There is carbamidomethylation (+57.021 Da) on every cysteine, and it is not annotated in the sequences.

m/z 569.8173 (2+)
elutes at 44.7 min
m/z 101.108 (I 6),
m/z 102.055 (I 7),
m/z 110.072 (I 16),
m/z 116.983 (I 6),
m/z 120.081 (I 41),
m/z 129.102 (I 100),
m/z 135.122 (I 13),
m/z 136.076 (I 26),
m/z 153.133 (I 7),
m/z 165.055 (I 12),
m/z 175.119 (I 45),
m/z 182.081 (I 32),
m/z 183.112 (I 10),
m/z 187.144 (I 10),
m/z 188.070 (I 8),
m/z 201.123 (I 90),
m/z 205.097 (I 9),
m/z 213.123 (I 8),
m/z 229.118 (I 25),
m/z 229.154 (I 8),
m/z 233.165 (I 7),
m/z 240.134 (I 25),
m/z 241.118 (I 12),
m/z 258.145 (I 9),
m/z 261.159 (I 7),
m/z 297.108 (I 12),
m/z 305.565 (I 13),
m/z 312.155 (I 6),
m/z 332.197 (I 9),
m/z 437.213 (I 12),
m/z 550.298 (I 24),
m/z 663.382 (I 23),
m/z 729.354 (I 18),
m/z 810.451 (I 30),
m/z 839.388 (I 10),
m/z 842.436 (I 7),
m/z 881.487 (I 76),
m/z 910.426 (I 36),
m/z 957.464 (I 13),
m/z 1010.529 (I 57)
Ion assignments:
175.12	y1 +R
437.21	y3 +FD
550.30	y4 +L
663.38	y5 +L
332.20	y5 2+
810.45	y6 +F
881.49	y7 +A
1010.53	y8 +E
258.15	b2 +KE
240.13	b2-H2O
241.12	b2-NH3
312.16	b3-NH3
101.11	a1
233.17	int. FL-CO
261.16	int. FL
102.06	imm(E)
120.08	imm(F)
Rank 1: KEAFLLFDR - 99%
Theoretical neutral mass: 1137.6182 Da
Precursor mass error: +1.6 ppm
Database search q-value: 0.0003
Neutral mass: 1137.620 Da
Termini: one end was not made by the enzyme
Order not shown by the fragments: F7-D8

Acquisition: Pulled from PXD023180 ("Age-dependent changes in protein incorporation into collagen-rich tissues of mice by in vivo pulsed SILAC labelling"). Organism: Mus musculus. Recorded for this sample: treatment: pulsed SILAC heavy lysine diet. Enzyme used for proteolysis: trypsin. Ion dissociation was performed by HCD.